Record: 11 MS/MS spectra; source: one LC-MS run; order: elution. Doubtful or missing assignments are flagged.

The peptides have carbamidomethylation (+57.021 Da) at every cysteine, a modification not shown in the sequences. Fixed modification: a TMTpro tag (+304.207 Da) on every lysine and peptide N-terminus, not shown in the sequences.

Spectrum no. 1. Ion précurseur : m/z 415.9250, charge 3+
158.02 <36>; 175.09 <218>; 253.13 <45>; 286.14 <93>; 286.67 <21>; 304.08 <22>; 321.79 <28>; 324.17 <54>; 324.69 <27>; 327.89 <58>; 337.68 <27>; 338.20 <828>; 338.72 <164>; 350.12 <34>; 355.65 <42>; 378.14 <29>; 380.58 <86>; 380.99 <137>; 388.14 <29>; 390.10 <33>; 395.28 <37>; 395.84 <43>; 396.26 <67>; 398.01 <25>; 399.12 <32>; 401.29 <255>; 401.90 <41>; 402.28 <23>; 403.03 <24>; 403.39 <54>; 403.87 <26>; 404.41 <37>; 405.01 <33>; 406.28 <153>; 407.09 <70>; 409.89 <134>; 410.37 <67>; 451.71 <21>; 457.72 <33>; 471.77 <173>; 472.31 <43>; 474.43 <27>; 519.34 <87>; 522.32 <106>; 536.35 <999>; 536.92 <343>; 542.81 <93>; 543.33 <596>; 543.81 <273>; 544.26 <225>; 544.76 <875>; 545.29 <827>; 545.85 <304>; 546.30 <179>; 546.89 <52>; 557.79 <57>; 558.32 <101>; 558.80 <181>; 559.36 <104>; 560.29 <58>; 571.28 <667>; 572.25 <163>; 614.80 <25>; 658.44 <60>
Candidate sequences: none found
Neutral mass: 1244.753 Da

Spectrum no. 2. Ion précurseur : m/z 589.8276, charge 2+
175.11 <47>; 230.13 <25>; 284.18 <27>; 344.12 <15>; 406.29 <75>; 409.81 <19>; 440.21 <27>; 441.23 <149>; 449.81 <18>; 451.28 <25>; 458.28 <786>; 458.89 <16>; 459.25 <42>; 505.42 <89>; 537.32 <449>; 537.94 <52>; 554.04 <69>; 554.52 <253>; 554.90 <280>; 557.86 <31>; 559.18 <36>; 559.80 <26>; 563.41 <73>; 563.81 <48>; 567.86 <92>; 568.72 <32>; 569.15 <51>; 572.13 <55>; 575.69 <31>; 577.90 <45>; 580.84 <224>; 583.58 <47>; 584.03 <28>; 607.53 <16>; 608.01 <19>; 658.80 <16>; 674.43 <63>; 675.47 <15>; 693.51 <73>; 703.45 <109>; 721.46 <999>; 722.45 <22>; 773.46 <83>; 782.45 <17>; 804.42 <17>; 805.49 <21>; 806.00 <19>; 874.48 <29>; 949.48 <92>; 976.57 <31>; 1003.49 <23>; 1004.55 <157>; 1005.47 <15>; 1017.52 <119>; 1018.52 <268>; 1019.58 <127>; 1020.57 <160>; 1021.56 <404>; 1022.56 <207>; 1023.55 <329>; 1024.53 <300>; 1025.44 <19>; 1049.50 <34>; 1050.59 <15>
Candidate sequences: {"TVSEPWR": 0.50}
Neutral mass: 1177.641 Da
Assignments: 175.11 y1 | 406.29 b1 | 440.21 y3-H2O | 441.23 y3-NH3 | 458.28 y3 | 505.42 b2 | 580.84 precursor-H2O(2+) | 674.43 y5 | 675.47 y5 iso1 | 693.51 a4 | 703.45 b4-H2O | 721.46 b4 | 722.45 b4 iso1 | 773.46 y6 | 976.57 a6 | 1004.55 b6 | 1005.47 b6 iso1

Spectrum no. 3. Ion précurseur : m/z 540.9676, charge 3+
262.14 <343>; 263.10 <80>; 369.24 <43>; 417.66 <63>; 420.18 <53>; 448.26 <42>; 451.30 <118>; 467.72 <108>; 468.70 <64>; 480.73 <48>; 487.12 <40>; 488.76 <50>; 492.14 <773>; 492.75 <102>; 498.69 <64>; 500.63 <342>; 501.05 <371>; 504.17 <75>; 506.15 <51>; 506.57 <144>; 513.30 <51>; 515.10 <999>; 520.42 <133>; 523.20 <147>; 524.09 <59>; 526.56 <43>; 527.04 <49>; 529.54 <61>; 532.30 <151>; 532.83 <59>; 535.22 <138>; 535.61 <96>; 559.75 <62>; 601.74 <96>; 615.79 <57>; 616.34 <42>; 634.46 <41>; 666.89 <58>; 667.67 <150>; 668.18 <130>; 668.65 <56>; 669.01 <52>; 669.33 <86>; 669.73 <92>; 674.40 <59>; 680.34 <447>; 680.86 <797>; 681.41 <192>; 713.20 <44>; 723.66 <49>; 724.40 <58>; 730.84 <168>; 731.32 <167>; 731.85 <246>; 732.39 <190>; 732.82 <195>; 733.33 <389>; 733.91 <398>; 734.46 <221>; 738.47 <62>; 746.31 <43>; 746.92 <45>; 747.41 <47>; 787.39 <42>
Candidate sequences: {"DREEIGLLESR": 0.40, "DREELGLLESR": 0.10}
Leucine and isoleucine cannot be told apart here.
Neutral mass: 1619.881 Da
Assignments (top candidate): 262.14 y2 | 420.18 b1 | 504.17 y4 | 523.20 y9(2+) | 535.22 precursor-H2O(3+) | 601.74 y10(2+) | 674.40 y6 | 680.86 b9(2+) | 787.39 y7

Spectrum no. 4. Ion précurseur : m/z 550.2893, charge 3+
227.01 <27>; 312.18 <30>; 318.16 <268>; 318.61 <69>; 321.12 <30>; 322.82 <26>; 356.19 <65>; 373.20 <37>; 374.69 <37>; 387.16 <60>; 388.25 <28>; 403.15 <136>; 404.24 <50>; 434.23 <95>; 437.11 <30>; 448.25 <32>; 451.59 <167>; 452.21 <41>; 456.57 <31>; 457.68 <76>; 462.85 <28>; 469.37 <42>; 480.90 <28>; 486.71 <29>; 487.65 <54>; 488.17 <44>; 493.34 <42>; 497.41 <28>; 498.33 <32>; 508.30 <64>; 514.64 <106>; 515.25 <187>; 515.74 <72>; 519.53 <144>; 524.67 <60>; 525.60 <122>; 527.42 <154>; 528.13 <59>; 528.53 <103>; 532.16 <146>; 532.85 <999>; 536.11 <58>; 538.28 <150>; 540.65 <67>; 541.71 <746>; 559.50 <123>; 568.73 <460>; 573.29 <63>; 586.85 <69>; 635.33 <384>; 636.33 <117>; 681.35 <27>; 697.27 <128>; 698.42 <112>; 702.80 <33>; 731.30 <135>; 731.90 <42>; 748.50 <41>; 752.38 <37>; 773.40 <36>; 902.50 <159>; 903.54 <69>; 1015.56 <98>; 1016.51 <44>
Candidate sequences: unassigned
Neutral mass: 1647.846 Da

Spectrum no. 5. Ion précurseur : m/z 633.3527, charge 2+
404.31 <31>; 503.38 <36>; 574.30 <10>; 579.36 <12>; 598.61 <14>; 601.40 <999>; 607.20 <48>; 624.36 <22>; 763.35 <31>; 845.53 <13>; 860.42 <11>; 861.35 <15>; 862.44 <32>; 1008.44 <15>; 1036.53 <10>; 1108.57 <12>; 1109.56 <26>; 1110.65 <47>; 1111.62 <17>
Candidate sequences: no confident match
Neutral mass: 1264.691 Da

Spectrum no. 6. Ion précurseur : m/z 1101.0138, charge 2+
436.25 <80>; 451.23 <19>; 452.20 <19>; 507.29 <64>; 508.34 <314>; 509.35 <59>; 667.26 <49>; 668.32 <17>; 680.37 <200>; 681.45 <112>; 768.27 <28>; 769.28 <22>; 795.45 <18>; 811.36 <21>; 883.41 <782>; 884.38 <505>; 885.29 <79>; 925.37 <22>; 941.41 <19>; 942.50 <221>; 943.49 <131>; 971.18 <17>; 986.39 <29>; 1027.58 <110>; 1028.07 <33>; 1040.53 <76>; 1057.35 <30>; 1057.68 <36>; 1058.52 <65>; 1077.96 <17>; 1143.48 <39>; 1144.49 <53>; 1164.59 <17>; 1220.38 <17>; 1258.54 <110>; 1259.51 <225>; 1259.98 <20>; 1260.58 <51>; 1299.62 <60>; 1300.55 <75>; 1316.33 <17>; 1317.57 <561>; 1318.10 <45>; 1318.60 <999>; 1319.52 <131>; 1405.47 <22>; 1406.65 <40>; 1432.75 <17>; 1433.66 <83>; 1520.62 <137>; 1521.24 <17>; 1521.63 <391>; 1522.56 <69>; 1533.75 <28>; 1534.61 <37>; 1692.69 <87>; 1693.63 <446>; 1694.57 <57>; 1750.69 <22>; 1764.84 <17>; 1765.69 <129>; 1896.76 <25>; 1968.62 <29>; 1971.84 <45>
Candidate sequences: no peptide assigned
Neutral mass: 2200.013 Da

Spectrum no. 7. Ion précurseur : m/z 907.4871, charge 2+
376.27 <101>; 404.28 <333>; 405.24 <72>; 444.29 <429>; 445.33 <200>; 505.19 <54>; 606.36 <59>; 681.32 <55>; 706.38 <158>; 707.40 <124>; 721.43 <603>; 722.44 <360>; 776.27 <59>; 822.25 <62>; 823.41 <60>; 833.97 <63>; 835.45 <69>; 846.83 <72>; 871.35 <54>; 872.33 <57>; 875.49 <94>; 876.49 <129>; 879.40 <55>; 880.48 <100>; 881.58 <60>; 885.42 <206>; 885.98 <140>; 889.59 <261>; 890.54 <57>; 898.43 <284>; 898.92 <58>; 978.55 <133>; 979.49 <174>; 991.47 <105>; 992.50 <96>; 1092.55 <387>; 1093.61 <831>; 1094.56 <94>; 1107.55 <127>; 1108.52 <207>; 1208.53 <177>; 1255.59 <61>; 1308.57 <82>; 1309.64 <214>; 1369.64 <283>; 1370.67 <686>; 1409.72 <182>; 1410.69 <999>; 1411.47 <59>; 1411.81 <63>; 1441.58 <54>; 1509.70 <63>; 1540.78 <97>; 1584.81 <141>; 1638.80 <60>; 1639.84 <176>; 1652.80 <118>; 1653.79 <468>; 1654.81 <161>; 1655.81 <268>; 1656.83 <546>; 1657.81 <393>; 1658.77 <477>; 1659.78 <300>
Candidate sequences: no reliable match
Neutral mass: 1812.960 Da

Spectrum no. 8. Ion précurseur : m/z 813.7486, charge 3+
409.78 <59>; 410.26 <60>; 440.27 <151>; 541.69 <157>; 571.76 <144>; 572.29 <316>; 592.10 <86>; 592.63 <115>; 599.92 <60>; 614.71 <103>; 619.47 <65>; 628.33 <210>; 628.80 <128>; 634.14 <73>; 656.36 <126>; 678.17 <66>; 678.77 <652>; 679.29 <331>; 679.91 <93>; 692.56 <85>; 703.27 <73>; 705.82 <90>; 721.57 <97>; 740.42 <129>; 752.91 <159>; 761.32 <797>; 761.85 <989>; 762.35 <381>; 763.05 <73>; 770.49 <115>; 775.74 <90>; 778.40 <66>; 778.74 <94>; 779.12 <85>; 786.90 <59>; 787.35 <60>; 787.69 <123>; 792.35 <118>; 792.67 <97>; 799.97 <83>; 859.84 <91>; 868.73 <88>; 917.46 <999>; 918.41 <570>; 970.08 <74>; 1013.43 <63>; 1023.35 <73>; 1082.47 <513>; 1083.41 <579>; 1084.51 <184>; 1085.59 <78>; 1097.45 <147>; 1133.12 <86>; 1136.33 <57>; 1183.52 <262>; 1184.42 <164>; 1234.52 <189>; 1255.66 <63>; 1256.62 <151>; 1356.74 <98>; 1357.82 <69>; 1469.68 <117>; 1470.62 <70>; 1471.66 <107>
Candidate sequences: no reliable match
Neutral mass: 2438.224 Da

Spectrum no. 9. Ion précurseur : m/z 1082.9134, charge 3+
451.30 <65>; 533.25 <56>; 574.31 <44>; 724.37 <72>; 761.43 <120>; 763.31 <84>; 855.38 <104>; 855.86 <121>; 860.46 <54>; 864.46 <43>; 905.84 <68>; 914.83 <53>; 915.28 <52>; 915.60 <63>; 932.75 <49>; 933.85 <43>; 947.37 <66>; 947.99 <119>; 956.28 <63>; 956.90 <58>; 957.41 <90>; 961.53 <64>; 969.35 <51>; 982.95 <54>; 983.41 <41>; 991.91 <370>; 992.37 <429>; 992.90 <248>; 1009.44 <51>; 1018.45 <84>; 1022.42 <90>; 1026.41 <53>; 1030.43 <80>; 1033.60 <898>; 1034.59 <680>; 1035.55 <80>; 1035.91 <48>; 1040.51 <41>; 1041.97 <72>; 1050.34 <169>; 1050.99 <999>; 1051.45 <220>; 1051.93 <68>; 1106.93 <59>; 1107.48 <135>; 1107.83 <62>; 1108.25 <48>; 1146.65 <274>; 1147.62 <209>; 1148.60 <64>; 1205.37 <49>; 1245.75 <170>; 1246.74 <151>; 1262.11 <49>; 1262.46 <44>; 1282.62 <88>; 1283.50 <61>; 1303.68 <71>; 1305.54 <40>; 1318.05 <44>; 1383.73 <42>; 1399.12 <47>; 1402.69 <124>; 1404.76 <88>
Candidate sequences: not identified
Neutral mass: 3245.718 Da

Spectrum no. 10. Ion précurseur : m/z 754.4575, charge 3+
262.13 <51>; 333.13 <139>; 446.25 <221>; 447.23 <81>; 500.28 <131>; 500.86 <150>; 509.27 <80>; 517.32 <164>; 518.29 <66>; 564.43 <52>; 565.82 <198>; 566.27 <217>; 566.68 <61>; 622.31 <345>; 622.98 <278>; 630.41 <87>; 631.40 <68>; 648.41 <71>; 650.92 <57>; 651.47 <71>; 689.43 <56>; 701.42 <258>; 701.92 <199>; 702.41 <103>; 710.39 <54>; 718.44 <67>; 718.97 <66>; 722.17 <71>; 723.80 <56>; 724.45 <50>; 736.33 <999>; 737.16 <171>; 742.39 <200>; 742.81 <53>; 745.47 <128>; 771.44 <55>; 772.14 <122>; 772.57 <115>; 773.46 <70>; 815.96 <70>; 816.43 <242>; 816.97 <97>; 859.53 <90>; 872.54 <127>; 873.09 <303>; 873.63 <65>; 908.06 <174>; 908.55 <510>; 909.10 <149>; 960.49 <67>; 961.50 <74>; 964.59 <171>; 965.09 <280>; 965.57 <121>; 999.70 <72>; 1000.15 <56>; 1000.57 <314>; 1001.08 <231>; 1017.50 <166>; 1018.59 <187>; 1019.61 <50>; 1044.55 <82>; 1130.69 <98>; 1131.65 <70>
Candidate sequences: {"TALVIGTGLIGTSAALALASR at M+1": 0.90}
Modified residues: only the fixed ones
Chemical formula: C94[13C]7H179N25[15N]2O30
Cleavages seen: 9 of 20
Neutral mass: 2260.351 Da (M+1 peak)
Assignments: 262.13 y2 | 333.13 y3 | 446.25 y4 | 447.23 y4 iso1 | 500.28 y5-NH3 or y11-H2O(2+) | 509.27 y11(2+) | 517.32 y5 | 518.29 y5 iso1 | 566.27 y12(2+) | 622.31 y13(2+) or b10(2+) | 630.41 y6 | 689.43 b4 | 771.44 b14-H2O(2+) | 772.57 y8 | 773.46 y8 iso1 | 816.43 b15(2+) | 859.53 b6 or y9 | 872.54 b16(2+) | 908.55 b17(2+) | 965.09 b18(2+) | 1000.57 b19(2+) | 1017.50 y11 or b8 | 1130.69 b9 or y12

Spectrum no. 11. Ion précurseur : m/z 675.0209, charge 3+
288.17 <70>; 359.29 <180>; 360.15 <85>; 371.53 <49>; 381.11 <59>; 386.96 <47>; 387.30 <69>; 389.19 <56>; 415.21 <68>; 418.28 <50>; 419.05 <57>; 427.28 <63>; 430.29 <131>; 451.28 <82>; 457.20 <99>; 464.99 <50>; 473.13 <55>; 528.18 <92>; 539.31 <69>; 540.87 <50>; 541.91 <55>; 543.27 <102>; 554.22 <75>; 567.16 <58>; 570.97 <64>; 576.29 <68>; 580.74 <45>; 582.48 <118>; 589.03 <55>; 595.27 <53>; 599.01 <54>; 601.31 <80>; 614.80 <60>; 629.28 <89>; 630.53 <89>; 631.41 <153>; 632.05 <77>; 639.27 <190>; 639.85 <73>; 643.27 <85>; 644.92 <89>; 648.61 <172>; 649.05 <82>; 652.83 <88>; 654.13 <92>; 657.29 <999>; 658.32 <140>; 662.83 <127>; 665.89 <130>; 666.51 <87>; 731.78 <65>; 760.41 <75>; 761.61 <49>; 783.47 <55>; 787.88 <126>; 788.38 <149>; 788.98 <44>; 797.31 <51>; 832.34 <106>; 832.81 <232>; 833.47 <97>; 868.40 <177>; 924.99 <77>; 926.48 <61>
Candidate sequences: not identified
Neutral mass: 2022.041 Da

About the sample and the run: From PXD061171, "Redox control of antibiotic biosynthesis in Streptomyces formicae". Taxon: Streptomyces formicae. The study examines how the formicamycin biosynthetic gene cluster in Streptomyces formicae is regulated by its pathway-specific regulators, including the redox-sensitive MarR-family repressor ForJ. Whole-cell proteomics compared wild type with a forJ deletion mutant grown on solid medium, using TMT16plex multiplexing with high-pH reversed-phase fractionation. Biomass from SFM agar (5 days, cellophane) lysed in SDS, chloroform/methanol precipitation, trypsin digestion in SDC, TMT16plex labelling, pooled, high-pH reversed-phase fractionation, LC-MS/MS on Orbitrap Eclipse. Protein cleavage by trypsin. Instrument: Orbitrap Eclipse (fragmentation by CID). Fragment m/z values are accurate only to about 0.5.